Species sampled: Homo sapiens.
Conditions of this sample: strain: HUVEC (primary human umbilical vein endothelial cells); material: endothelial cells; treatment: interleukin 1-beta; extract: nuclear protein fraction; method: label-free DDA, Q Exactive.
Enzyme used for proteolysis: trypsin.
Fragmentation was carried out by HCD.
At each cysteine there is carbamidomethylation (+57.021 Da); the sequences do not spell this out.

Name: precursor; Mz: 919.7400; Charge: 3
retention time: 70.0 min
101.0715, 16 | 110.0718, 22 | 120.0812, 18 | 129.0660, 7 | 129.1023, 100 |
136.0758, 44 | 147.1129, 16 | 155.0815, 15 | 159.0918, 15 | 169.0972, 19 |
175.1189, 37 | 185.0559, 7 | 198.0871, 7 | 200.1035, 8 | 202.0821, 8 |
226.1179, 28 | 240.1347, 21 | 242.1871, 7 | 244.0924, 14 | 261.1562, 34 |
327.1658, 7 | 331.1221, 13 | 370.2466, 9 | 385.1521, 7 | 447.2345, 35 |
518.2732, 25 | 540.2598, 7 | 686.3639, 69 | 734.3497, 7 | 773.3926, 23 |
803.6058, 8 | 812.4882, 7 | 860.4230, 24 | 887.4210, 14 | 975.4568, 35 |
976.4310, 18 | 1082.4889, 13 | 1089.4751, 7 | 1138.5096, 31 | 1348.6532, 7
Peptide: IKQCLEDSDAGASNEYDSSPAAWNK selected as M+1
Conf.: 0.55
Other contenders: IKQCLEDSDAGASN[Deamidated]EYDSSPAAWNK, probability 0.35
The 1 Da shift has two readings: isotope or deamidation.
Protein match: ATP-dependent DNA helicase Q1 (RECQL, P46063)
Position in protein: 46-70
Species: Homo sapiens
Measured neutral mass: 2756.198 Da (M+1 peak)
Assigned peaks (top candidate): 129.10 y1-H2O, 686.36 y6, 136.08 imm Y, 975.46 y9, 447.23 y3, 261.16 y2, 1138.51 y10, 518.27 y4, 860.42 y8, 773.39 y7, 240.13 int(PAA), 169.10 int(PA), 147.11 y1, 101.07 imm Q, 159.09 imm W, 887.42 b7, 244.09 int(NE), 331.12 int(SNE), 370.25 b3, 202.08 int(SN), 200.10 int(AGA), 540.26 int(PAAWN), 242.19 b2, 129.07 int(AG), 1089.48 b9, 327.17 int(SPAA)